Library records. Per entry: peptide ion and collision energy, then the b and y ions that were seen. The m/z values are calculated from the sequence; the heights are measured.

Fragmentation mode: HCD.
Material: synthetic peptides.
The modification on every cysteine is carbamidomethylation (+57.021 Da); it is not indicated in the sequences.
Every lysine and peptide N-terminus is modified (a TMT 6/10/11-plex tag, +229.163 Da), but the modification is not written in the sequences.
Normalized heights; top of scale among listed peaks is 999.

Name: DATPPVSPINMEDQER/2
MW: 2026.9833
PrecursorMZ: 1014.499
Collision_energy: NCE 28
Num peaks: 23
175.119 90 y1
345.197 270 b1
416.234 210 b2
432.220 240 y3
517.282 999 b3
547.247 50 y4
614.335 20 b4
676.290 20 y5
756.362 480 y13^2
806.885 30 y14^2
810.456 90 b6
897.488 150 b7
921.373 40 y7
1107.625 20 b9
1131.510 140 y9
1218.542 90 y10
1317.610 30 y11
1414.663 80 y12
1481.751 20 b12
1511.716 490 y13
1596.778 50 b13
1612.764 50 y14
1683.801 50 y15

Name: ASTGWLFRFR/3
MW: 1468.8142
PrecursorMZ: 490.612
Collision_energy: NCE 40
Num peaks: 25
175.119 500 y1
239.648 20 y3^2
301.207 210 b1
313.182 50 y4^2
322.187 250 y2
369.724 60 y5^2
388.239 210 b2
462.764 40 y6^2
478.288 30 y3
489.287 270 b3
491.275 210 y7^2
541.798 60 y8^2
546.308 999 b4
574.824 50 b8^2
585.314 150 y9^2
625.357 100 y4
648.359 50 b9^2
732.388 290 b5
738.441 60 y5
845.472 70 b6
924.520 20 y6
981.542 40 y7
992.540 20 b7
1082.589 10 y8
1169.621 20 y9

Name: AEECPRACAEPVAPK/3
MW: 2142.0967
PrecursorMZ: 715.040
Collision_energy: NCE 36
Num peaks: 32
237.168 30 y2^2
301.207 80 b1
370.747 60 y5^2
376.276 180 y1
430.250 120 b2
473.328 999 y2
486.742 70 b6^2
522.261 10 b7^2
544.366 320 y3
559.292 150 b3
602.276 30 b8^2
637.795 50 b9^2
643.434 50 y4
664.371 10 y10^2
702.316 569 b10^2
712.898 100 y11^2
719.323 230 b4
740.487 509 y5
750.842 130 b11^2
792.913 150 y12^2
800.376 270 b12^2
835.895 330 b13^2
857.434 130 y13^2
884.421 30 b14^2
921.956 80 y14^2
972.477 30 b6
1100.597 20 y8
1171.634 30 y9
1274.582 20 b9
1403.625 90 b10
1599.746 40 b12
1670.783 120 b13

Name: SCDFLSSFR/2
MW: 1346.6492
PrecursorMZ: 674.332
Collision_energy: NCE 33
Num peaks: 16
175.119 490 y1
317.202 130 b1
322.187 60 y2
409.219 30 y3
477.233 60 b2
496.251 110 y4
592.260 999 b3
609.336 70 y5
739.328 470 b4
756.404 949 y6
852.412 370 b5
871.431 80 y7
939.444 240 b6
1026.476 230 b7
1031.462 180 y8
1173.545 160 b8